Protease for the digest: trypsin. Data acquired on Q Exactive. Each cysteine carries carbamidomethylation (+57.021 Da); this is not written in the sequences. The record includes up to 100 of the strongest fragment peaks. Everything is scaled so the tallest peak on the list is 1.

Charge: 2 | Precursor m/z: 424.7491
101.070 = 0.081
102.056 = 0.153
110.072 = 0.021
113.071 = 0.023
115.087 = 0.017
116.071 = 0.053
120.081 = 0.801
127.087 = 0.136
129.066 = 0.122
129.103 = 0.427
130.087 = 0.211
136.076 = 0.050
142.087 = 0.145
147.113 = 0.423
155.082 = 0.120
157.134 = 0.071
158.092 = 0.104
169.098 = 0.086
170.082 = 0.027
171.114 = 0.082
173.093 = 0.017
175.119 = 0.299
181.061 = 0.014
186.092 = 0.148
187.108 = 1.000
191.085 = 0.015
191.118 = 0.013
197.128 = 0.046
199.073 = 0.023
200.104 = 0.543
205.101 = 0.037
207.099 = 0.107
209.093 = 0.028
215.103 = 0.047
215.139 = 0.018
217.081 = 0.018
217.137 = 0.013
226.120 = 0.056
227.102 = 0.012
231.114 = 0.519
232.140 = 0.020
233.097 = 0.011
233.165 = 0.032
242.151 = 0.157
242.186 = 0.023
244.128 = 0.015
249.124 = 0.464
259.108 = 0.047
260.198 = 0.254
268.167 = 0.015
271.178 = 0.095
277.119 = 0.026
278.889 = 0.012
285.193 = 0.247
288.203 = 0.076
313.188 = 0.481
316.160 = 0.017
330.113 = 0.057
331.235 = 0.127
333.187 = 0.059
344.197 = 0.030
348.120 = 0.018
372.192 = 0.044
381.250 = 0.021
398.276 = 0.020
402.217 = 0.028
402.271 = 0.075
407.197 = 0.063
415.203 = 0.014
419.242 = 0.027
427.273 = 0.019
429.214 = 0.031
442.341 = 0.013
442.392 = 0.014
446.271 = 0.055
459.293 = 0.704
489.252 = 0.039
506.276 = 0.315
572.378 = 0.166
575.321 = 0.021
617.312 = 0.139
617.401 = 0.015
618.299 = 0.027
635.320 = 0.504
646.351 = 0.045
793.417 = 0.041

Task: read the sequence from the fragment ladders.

Precursor record: m/z 424.7491 | charge 2+ | neutral mass 847.484 Da.

Series: y; read from: C-terminus; start: water plus a proton (19.018):
y1 147.113: +128.095 = K
y2 260.198: +113.085 = L/I
y3 331.235: +71.037 = A
y4 402.271: +71.036 = A
y5 459.293: +57.022 = G
y6 572.378: +113.085 = L/I
The last y ion falls 276.11 short of MH+, which corresponds to a gap that could be E + F

That gives <276.11>LGAALK; these steps do not settle the rest. L = Leu or Ile.

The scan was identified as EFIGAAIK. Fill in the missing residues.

EF weighs 276.111, for the gap of 276.11.
The peptide's calculated mass is 847.480 Da.

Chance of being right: 99%
Identified fragments: 120.081 Imm-F, 459.293 y_5, 200.104 GAA internal, 313.188 IGAA internal, 249.124 a_2, 129.103 y_1-H2O, 147.113 y_1, 260.198 y_2, 130.087 y_1-NH3, 572.378 y_6, 242.151 IGA internal, 102.056 a_1, 331.235 y_3, 402.271 y_4, 259.108 b_2-H2O, 372.192 b_3-H2O, 429.214 b_4-H2O, 277.119 b_2, 242.186 y_2-H2O